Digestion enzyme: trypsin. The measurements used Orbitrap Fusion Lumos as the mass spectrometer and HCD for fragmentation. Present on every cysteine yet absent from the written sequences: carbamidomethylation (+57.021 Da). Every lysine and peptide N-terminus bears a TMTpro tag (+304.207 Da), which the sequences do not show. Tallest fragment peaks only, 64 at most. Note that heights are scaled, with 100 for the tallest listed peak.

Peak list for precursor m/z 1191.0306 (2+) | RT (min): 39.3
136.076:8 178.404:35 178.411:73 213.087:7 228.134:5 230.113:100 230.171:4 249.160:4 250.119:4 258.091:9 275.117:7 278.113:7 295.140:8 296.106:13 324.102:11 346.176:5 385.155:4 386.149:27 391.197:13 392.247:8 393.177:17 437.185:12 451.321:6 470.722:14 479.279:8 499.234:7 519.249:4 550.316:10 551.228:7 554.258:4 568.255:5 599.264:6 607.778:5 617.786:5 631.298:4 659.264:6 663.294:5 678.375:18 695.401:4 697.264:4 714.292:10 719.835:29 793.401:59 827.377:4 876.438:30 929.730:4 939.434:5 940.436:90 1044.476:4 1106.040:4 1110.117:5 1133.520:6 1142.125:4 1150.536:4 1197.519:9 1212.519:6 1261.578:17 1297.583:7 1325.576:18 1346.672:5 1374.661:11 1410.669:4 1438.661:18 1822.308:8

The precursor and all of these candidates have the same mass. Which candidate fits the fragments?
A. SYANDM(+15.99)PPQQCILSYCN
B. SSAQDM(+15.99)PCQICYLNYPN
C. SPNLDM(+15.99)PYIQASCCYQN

B fits best.

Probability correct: 99%
Ion assignments: immonium Y 136.08, y2-NH3+ 213.09, int(LN) 228.13, y2+ 230.11, int(NY-CO) 250.12, int(PC) 258.09, int(NY) 278.11, int(CY-CO) 296.11, int(CY) 324.10, int(PCQ) 386.15, int(YLN) 391.20, b1+ 392.25, y3+ 393.18, int(ICY) 437.19, b2+ 479.28, int(PCQI) 499.23, b3+ 550.32, int(CYLN) 551.23, int(YLNY) 554.26, int(PCQIC) 659.26, b4+ 678.38, b5+ 793.40, b6-CH4SO+ 876.44, b6+ 940.44, b8-CH4SO+ 1133.52, b8+ 1197.52, b9-CH4SO+ 1261.58, a9+ 1297.58, b9+ 1325.58, b10-CH4SO+ 1374.66, a10+ 1410.67, b10+ 1438.66